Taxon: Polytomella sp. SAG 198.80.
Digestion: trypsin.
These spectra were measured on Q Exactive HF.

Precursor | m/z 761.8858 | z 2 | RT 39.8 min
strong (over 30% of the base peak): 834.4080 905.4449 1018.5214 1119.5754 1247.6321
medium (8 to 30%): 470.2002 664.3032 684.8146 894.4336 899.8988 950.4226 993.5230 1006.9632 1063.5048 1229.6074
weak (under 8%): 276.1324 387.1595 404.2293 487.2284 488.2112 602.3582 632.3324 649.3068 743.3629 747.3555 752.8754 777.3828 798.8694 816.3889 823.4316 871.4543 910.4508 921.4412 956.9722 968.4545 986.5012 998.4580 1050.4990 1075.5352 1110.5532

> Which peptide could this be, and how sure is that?
QFQTIAGLMEGTAR (99%)

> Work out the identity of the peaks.
905.4449 = y9+; 1119.5754 = y11+; 834.4080 = y8+; 1247.6321 = y12+; 1018.5214 = y10+; 664.3032 = y6+; 752.8754 = parent-H2O++; 387.1595 = b3-NH3+; 488.2112 = b4-NH3+; 777.3828 = y7+; 487.2284 = b4-H2O+; 276.1324 = b2+